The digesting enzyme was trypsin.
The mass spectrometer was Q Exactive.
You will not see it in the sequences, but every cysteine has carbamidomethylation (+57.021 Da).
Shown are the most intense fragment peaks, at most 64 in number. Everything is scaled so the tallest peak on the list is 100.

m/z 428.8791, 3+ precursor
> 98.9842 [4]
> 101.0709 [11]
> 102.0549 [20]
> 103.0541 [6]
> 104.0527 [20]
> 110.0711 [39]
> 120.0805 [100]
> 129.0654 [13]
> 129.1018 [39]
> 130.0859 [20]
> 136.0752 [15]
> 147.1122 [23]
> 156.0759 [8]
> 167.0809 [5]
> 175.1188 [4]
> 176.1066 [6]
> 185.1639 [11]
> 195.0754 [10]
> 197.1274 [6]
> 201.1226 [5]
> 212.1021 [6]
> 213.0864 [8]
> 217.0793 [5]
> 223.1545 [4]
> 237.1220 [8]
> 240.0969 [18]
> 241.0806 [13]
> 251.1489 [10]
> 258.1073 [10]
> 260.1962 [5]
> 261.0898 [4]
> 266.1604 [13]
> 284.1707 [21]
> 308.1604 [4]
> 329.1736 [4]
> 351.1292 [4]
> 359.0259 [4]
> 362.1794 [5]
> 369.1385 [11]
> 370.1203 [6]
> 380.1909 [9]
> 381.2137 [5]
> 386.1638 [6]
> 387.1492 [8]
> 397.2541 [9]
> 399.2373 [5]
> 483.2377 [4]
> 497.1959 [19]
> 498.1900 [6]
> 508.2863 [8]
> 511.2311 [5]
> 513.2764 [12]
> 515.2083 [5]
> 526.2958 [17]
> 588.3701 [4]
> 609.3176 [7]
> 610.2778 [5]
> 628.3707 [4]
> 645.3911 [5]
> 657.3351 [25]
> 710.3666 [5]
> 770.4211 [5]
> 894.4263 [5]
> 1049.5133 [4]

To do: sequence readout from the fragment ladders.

The precursor ion at m/z 428.8791 carries charge 3+, so its neutral mass is 1283.615 Da.

y series from the C-terminal end, starting value H2O + H+ (19.018):
y1 147.1122: +128.0944 = K
y2 284.1707: +137.0585 = H
y3 397.2541: +113.0834 = L/I
y4 526.2958: +129.0417 = E
y5 657.3351: +131.0393 = M
y6 770.4211: +113.0860 = L/I
What is left from the last y ion to MH+: 514.20 = an unread stretch

b ions in order from the N-terminus, measured from a proton (1.007):
b2 258.1073: +257.1000 = tentatively A + W, or C(+57.02) + P, or E + Q, order unknown
b3 387.1492: +129.0419 = E
b4 515.2083: +128.0591 = Q

Combined: (257.1000 Da)EQLMELHK. These steps give only the mass of each gap. L is written for L/I.

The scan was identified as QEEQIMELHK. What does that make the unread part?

QE weighs 257.101, for the gap of 257.1000.
Calculated mass 1283.618 Da; observed 1283.615 Da.

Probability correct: 99%
What each peak is:
- Imm-H, 110.0711
- y1-H2O, 129.1018
- y5, 657.3351
- y1, 147.1122
- y2, 284.1707
- y1-NH3, 130.0859
- Imm-M, 104.0527
- Imm-E, 102.0549
- b4-H2O, 497.1959
- b2-H2O, 240.0969
- y4, 526.2958
- b2-NH3, 241.0806
- y2-H2O, 266.1604
- a1, 101.0709
- b3-H2O, 369.1385
- b2, 258.1073
- int LH, 251.1489
- int ELH, 380.1909
- y3, 397.2541
- y4-H2O, 508.2863
- b3, 387.1492
- b3-NH3, 370.1203
- b5-H2O, 610.2778
- int MELH, 511.2311
- y6, 770.4211
- int ELH-H2O, 362.1794
- b4, 515.2083
- int ME, 261.0898
- y5 2+, 329.1736
- int LH-CO, 223.1545